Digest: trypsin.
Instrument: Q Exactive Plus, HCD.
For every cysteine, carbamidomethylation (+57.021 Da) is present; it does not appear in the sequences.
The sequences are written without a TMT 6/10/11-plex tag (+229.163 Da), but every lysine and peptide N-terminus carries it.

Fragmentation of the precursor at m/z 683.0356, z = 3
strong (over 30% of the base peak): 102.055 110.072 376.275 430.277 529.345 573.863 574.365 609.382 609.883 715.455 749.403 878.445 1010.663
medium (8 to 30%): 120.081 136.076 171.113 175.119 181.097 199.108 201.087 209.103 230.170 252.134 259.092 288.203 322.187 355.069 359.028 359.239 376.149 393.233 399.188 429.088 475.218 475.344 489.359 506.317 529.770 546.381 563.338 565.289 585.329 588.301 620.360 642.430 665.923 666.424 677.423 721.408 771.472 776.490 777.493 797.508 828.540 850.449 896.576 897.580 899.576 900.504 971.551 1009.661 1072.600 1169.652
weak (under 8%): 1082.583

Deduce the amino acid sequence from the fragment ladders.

The precursor has m/z 683.0356 and charge 3+, which gives a neutral mass of 2046.085 Da.

Reading from the C-terminal end, the y series starts at water plus a proton (19.018):
y1 175.119: +156.101 = R
y2 288.203: +113.084 = L/I
y3 359.239: +71.036 = A
y4 430.277: +71.038 = A
y5 529.345: +99.068 = V
y6 642.430: +113.085 = L/I
y7 771.472: +129.042 = E
y9 971.551: +200.079 = a gap that fits A + E (order open)
y10 1072.600: +101.049 = T
y11 1169.652: +97.052 = P
Step from the final y ion to the whole peptide (MH+): 877.44 = residues left unassigned

b-ion ladder, read starting at the N-terminus, from a single proton (1.007):
b1 393.233: +392.226 = Y with the terminal +229.16
b2 506.317: +113.084 = L/I
b3 563.338: +57.021 = G
b4 620.360: +57.022 = G
b5 749.403: +129.043 = E
b6 878.445: +129.042 = E

The steps fix YLGGEEPT[200.079 Da]ELVAALR, where a mass stands for residues that they leave open. Mass does not tell L from I, so L stands for either.

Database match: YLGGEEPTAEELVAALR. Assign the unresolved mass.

AE weighs 200.080, for the gap of 200.079.
Its calculated mass is 2046.084 Da, and the precursor gives 2046.085.

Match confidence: 0.99
Peaks accounted for:
175.119 y1
288.203 y2
359.239 y3
430.277 y4
529.345 y5
642.430 y6
771.472 y7
971.551 y9
1072.600 y10
1169.652 y11
585.329 y11²⁺
393.233 b1
506.317 b2
563.338 b3
620.360 b4
749.403 b5
878.445 b6
721.408 a5
850.449 a6
399.188 EPTA internal
102.055 imm(E)
136.076 imm(Y)
230.170 cleaved tag
Likely also present: GLILGGGVIHAIPELK/3 at m/z 682.44, with y1 376.275, y2 489.359, y4 715.455, b7 797.508, y5 828.540, b8 896.576, y6 899.576, b9 1009.661